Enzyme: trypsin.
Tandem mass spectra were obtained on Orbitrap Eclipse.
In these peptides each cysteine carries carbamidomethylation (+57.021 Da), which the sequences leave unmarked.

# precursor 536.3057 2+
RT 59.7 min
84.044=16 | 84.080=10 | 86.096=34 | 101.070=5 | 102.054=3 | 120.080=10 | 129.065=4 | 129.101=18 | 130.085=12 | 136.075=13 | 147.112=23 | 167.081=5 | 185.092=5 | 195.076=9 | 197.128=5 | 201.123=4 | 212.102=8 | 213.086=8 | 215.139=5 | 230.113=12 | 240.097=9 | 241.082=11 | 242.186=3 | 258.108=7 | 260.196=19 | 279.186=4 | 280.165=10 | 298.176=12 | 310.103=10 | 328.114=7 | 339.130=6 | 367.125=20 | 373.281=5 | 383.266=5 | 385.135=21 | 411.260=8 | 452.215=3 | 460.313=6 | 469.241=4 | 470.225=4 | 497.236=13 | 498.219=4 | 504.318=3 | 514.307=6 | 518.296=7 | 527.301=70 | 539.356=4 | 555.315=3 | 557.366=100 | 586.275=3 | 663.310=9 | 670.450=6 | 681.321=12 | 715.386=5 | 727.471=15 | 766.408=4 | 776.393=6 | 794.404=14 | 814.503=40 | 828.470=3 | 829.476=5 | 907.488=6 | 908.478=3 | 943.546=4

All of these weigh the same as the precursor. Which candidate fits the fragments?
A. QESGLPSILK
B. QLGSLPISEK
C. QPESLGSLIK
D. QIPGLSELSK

Answer A: QESGLPSILK.

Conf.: secure, 99%
Ions assigned:
m/z 557.366: y_5
m/z 527.301: precursor-H2O^2+
m/z 814.503: y_8
m/z 86.096: immonium L/I
m/z 147.112: y_1
m/z 385.135: b_4-NH3
m/z 260.196: y_2
m/z 129.101: y_1-H2O
m/z 84.044: immonium E-H2O
m/z 727.471: y_7
m/z 794.404: b_8-H2O
m/z 497.236: b_5-H2O
m/z 130.085: y_1-NH3
m/z 681.321: b_7-H2O
m/z 298.176: LPS internal
m/z 230.113: a_2
m/z 241.082: b_2-NH3
m/z 280.165: LPS-H2O internal
m/z 84.080: immonium K-NH3
m/z 240.097: b_2-H2O
m/z 411.260: LPSI internal
m/z 258.108: b_2
m/z 328.114: b_3-NH3
m/z 670.450: y_6
m/z 907.488: b_9-H2O
m/z 460.313: y_4
m/z 167.081: PS-H2O internal
m/z 185.092: PS internal
m/z 373.281: y_3
m/z 101.070: a_1
m/z 943.546: y_9
m/z 279.186: y_5^2+
m/z 201.123: SI internal
m/z 539.356: y_5-H2O
m/z 498.219: b_5-NH3
m/z 242.186: y_2-H2O
m/z 102.054: immonium E
m/z 908.478: b_9-NH3